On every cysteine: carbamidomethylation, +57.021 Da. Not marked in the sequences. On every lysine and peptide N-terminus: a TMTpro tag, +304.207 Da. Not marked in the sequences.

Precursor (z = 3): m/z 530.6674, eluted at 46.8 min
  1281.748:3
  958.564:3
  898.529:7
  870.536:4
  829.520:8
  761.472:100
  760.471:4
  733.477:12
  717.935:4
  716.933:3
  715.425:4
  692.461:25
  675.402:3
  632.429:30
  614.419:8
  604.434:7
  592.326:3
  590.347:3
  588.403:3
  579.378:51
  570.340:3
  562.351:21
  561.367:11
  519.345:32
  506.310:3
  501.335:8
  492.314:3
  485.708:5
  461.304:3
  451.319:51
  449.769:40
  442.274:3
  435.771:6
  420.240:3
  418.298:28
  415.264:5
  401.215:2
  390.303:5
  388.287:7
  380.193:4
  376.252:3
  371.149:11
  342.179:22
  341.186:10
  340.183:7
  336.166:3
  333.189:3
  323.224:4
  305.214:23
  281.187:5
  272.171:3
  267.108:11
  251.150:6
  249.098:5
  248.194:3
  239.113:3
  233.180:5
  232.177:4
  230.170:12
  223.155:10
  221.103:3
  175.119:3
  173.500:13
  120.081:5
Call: LTLEHIQK (99%)
Explained intensity: 74%
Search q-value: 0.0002
Protein: Serine/threonine-protein kinase BRSK2 (Brsk2, D3ZML2)
Location: 260-267
Protein's organism: Rattus norvegicus
Order not shown by the fragments: none
Assignments: 223.155 (internal-HI-CO), 239.113 (internal-EH-CO), 249.098 (internal-EH-H2O), 251.150 (internal-HI), 267.108 (internal-EH), 305.214 (tag ion), 380.193 (internal-LEH), 390.303 (a1), 415.264 (y4++), 418.298 (b1), 449.769 (b5++), 451.319 (y1), 501.335 (b2-H2O), 506.310 (b6++), 519.345 (b2), 561.367 (y2-H2O), 562.351 (y2-NH3), 570.340 (b7++), 579.378 (y2), 604.434 (a3), 614.419 (b3-H2O), 632.429 (b3), 692.461 (y3), 733.477 (a4), 761.472 (b4), 829.520 (y4), 870.536 (a5), 898.529 (b5), 958.564 (y5)

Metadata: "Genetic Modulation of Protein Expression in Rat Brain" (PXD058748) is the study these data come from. Sample source (organism): Rattus norvegicus. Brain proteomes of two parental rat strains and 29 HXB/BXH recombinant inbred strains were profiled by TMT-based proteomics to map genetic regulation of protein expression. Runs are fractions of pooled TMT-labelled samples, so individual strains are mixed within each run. Experimental condition: material: whole brain. Proteins were cut into peptides with trypsin. Spectra were acquired by HCD fragmentation; the instrument was Orbitrap Fusion.